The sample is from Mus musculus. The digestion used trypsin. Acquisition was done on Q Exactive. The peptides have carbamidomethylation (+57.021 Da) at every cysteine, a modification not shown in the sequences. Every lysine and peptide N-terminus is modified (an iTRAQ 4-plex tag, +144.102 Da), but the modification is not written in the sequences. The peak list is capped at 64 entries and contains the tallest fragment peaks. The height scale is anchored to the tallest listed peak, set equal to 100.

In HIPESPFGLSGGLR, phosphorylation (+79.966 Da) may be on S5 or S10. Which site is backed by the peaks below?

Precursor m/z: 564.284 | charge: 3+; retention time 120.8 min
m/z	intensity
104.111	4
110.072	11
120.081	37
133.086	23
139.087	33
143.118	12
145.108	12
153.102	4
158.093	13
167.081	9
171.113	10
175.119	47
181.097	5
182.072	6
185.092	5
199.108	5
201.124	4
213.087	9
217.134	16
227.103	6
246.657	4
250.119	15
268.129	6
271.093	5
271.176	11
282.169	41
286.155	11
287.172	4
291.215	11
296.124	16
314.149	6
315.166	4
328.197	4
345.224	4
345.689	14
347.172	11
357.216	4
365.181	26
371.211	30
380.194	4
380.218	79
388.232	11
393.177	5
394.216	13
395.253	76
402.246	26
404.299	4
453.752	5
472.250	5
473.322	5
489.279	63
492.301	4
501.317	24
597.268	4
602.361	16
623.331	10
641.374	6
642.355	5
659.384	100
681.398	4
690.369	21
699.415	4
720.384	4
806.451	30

The position is S5, as in HIPES(ph)PFGLSGGLR. The assignment to S5 agrees with y5 at 489.279, y7 at 659.384 and y8 at 806.451, while the assignment to S10 does not.

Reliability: almost certain, 99%
Annotation: 175.12 [y1] | 345.22 [y3] | 402.25 [y4] | 489.28 [y5] | 602.36 [y6] | 659.38 [y7] | 806.45 [y8] | 282.17 [b1] | 395.25 [b2] | 492.30 [b3] | 246.66 [b3++] | 158.09 [y1-NH3] | 271.18 [y2-NH3] | 328.20 [y3-NH3] | 472.25 [y5-NH3] | 641.37 [y7-H2O] | 642.36 [y7-NH3] | 690.37 [b5-H3PO4] | 345.69 [b5-H3PO4++] | 394.22 [b6-H3PO4++] | 143.12 [internal-GL-CO] | 171.11 [internal-GL] | 199.11 [internal-PE-CO] | 201.12 [internal-LS] | 227.10 [internal-PE] | 315.17 [internal-GLSG] | 110.07 [immonium H] | 120.08 [immonium F] | 145.11 [cleaved tag]